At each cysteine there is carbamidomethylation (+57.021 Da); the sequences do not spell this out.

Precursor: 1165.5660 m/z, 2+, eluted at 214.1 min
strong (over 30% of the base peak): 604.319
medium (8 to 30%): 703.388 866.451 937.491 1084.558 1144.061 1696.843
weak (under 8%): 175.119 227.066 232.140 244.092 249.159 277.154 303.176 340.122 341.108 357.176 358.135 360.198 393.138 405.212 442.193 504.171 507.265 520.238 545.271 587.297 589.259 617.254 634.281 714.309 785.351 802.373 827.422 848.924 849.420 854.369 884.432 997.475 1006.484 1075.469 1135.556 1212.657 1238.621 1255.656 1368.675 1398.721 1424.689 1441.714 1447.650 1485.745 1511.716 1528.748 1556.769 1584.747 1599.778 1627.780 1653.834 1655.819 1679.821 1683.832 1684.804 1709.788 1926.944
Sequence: YLQDNPASGEK(carb)FAYVPFGAGR
Reliability: very strong
Other contenders: n/a
Modified residues: carbamylation on K11
Formula: C106H152N28O32
Error: +2.0 ppm
Intensity explained: 78%
Backbone bonds with an ion: 18 of 20
Taxon: Homo sapiens
Neutral mass: 2329.117 Da
Marked peaks: y(1) (175.119), y(2) (232.140), y(3) (303.176), y(4) (360.198), y(5) (507.265), y(6) (604.319), y(7) (703.388), y(8) (866.451), y(9) (937.491), y(10) (1084.558), y(11) (1255.656), y(13) (1441.714), y(14) (1528.748), y(15) (1599.778), y(16) (1696.843), y(16)^2+ (848.924), b(2) (277.154), b(3) (405.212), b(4) (520.238), b(5) (634.281), b(7) (802.373), b(10) (1075.469), y(6)-NH3 (587.297), y(8)-NH3 (849.420), y(11)-NH3 (1238.621), y(13)-NH3 (1424.689), y(14)-NH3 (1511.716), y(16)-NH3 (1679.821), b(5)-NH3 (617.254), b(6)-NH3 (714.309), b(7)-NH3 (785.351), b(13)-NH3 (1447.650), b(15)-NH3 (1709.788), a(2) (249.159), internal-QD (244.092), internal-LQD (357.176), internal-QDN (358.135), internal-PASGE (442.193)

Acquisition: Sample origin: Homo sapiens. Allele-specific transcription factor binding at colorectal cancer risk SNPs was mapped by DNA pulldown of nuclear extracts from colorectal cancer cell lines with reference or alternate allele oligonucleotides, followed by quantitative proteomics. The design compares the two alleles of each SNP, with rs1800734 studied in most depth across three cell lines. Protein digestion was performed with trypsin. The peptide ions were fragmented by HCD.